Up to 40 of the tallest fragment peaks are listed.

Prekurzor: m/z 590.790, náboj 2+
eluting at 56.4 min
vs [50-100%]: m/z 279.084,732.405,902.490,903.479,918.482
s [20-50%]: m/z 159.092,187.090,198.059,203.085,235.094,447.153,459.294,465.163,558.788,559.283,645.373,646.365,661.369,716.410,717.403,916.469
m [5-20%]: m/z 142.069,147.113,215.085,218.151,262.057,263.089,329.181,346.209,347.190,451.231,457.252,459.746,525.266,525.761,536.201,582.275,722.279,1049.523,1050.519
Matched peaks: y1 147.113, y2 218.151, y3 346.209, y4 459.294, y5 645.373, y6 716.410, y7 902.490, y8 1049.523, y8^2 525.266, b2 279.084, b3 465.163, b4 536.201, b5 722.279, y3-NH3 329.181, b2-CH4SO 215.085, b3-H2O 447.153, precursor-CH4SO^2 558.788, precursor-NH3^2 582.275, imm(W) 159.092
Best match: MM[Oxidation]WAWLQAK - 0.90
Formula: C55H81N13O12S2; Calculated monoisotopic mass: 1179.5569 Da; Taxon: Homo sapiens; Precursor neutral mass: 1179.565 Da

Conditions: This one is from Homo sapiens. Cleavage enzyme: trypsin. Fragmentation technique: HCD.